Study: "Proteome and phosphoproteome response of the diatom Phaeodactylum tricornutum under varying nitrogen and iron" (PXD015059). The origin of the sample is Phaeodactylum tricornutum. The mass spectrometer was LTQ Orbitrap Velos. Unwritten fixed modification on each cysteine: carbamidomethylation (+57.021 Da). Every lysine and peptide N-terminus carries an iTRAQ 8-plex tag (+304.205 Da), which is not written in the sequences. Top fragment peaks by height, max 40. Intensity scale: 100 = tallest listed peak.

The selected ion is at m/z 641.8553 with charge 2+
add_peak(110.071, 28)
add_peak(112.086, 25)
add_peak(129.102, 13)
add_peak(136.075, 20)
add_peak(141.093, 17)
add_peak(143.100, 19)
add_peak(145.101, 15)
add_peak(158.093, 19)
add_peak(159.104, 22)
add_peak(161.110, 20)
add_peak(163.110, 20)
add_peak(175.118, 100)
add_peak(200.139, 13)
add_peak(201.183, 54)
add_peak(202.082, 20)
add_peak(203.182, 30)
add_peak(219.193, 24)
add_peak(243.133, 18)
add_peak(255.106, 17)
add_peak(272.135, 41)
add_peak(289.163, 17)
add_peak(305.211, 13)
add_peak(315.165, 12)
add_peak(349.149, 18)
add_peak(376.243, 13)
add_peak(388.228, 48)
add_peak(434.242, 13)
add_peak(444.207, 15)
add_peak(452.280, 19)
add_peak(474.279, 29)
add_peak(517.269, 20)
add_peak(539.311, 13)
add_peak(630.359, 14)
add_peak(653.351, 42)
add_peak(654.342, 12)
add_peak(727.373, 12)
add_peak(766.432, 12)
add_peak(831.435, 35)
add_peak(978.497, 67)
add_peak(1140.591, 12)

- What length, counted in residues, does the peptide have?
  8 amino acid residues.

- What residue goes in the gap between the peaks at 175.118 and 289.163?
  The interval measures 114.045 and matches asparagine (N), residue mass 114.043.

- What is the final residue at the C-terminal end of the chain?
  The residue is arginine (R).

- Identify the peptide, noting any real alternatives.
  1) FSNIEVNR: 99%

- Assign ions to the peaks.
  y1+ = 175.118 | y2+ = 289.163 | y3+ = 388.228 | y4+ = 517.269 | y5+ = 630.359 | y7+ = 831.435 | b1+ = 452.280 | b2+ = 539.311 | b3+ = 653.351 | b4+ = 766.432 | y1-NH3+ = 158.093 | y2-NH3+ = 272.135 | y6-NH3+ = 727.373 | int SN = 202.082 | int IE = 243.133 | int SNI = 315.165 | int SNIE = 444.207 | Imm-R-NH3 = 112.086 | whole tag = 305.211